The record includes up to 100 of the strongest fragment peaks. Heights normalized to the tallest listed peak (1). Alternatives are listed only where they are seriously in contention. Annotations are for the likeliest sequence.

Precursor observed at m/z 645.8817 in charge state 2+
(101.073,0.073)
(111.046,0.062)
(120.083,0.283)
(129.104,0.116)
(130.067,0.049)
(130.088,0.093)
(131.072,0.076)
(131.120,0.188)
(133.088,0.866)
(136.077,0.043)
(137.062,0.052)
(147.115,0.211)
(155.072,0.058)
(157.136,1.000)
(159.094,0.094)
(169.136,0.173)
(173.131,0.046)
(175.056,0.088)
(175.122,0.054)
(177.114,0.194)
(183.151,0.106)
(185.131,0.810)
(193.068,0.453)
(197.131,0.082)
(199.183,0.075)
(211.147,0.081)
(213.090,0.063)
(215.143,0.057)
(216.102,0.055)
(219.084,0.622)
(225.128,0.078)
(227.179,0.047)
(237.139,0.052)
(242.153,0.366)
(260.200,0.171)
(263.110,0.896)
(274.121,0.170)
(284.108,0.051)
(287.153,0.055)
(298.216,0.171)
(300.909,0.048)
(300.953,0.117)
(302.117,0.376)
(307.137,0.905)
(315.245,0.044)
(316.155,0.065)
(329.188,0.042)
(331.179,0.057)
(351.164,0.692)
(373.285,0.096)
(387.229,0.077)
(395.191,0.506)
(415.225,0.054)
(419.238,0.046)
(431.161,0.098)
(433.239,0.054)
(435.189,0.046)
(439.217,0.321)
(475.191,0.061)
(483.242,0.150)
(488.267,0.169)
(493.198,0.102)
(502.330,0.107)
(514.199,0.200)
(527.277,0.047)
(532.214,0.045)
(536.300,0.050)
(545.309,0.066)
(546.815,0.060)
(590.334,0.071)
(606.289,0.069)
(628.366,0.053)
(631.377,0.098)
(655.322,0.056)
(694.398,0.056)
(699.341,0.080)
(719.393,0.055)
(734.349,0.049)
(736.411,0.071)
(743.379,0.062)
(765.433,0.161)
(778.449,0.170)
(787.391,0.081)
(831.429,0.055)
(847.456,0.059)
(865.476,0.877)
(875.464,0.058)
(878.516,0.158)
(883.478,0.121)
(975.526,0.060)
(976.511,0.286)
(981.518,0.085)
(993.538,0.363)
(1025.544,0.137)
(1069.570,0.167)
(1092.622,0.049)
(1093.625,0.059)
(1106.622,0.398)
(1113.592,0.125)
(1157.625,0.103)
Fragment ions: y1 at 147.12, y2 at 260.20, y3 at 373.29, y4 at 502.33, y5 at 631.38, y6 at 778.45, y7 at 865.48, y7^2 at 433.24, y8 at 993.54, y9 at 1106.62, b2 at 185.13, b3 at 298.22, y1-H2O at 129.10, y1-NH3 at 130.09, y8-H2O at 975.53, y8-NH3 at 976.51, y8-H2O^2 at 488.27, a2 at 157.14, internal LQS at 329.19, internal SFEE at 493.20, Q immonium at 101.07, F immonium at 120.08
Proposed peptide: AILQSFEEILK
Confidence: very likely, 90%
PTMs: none | Elemental formula: C60H99N13O18 | Monoisotopic mass: 1289.7231 Da | Matched intensity: 33% | Backbone bonds with an ion: 9 of 10 | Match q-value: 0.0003 | Order not shown by the fragments: A1-I2

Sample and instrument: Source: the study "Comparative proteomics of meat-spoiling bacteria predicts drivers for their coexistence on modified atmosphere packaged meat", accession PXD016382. Experimental condition: material: bacterial cells; medium: meat simulation medium; time: exponential growth phase. Digest: trypsin. MS instrument: Q Exactive HF-X | fragmentation: HCD.